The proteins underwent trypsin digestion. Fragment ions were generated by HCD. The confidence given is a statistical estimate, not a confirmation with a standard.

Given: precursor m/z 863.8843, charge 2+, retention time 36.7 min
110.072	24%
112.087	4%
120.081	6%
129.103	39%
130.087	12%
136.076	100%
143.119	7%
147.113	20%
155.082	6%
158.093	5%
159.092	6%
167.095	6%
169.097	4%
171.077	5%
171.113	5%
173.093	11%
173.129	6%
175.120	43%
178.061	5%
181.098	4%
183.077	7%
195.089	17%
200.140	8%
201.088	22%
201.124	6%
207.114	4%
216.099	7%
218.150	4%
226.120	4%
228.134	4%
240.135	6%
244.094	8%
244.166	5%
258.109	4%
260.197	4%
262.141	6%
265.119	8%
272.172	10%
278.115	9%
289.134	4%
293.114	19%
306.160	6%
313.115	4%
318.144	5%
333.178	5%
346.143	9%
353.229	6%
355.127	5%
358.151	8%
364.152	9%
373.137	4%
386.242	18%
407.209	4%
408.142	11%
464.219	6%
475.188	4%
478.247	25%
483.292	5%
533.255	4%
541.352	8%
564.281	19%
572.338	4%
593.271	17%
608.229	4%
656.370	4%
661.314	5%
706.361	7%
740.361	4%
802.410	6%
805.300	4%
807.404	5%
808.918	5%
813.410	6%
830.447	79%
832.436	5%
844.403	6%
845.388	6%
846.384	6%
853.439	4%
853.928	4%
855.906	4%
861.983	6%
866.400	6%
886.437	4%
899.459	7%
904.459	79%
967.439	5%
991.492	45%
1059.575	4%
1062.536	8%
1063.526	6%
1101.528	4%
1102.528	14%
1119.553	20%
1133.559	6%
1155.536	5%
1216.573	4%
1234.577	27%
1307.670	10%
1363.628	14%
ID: EAYEDQSPTIDATMR
Confidence: almost certain
Chemical formula: C71H111N19O29S
Precursor error: +1.4 ppm
Intensity explained: 50%
Bonds covered: 13 of 14
Ions assigned: {"112.087": "R-NH3 immonium", "136.076": "Y immonium", "158.093": "y1-NH3", "173.093": "a2", "175.120": "y1", "183.077": "b2-H2O", "201.088": "b2", "216.099": "internal-QS", "244.094": "internal-DQ", "265.119": "internal-YE-CO", "289.134": "y2-NH3", "293.114": "internal-YE", "306.160": "y2", "346.143": "b3-H2O", "355.127": "internal-EDQ-H2O", "364.152": "b3", "373.137": "internal-EDQ", "407.209": "y3", "408.142": "internal-YED", "475.188": "b4-H2O", "478.247": "y4", "593.271": "y5", "608.229": "b5", "706.361": "y6", "805.300": "b7-H2O", "807.404": "y7", "904.459": "y8", "991.492": "y9", "1101.528": "y10-H2O", "1102.528": "y10-NH3", "1119.553": "y10", "1216.573": "y11-H2O", "1234.577": "y11", "1363.628": "y12"}